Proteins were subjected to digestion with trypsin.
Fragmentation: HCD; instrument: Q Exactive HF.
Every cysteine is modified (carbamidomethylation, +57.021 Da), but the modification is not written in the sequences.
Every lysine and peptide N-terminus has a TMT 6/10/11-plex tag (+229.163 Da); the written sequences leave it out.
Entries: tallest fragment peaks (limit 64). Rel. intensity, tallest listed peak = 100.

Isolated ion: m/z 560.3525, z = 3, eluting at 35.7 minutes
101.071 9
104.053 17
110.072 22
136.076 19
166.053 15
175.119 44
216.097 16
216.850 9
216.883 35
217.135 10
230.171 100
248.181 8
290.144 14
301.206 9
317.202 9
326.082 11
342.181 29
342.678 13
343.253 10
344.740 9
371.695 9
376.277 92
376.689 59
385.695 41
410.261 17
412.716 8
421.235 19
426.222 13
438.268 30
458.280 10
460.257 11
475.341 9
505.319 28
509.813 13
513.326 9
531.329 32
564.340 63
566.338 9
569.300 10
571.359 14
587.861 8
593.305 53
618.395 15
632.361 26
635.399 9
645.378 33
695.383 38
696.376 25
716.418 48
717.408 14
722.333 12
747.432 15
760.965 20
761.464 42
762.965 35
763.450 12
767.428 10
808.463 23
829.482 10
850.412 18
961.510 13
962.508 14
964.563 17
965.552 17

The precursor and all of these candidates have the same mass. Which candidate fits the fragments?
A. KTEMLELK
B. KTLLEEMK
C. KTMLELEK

Answer: C

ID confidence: very strong, 99%
Fragment assignments: immonium M (104.053); whole tag (230.171); b(2)²⁺ (344.740); y(1) (376.277); b(3)²⁺ (410.261); y(2) (505.319); b(5)²⁺ (531.329); b(6)²⁺ (587.861); y(3) (618.395); y(4) (747.432)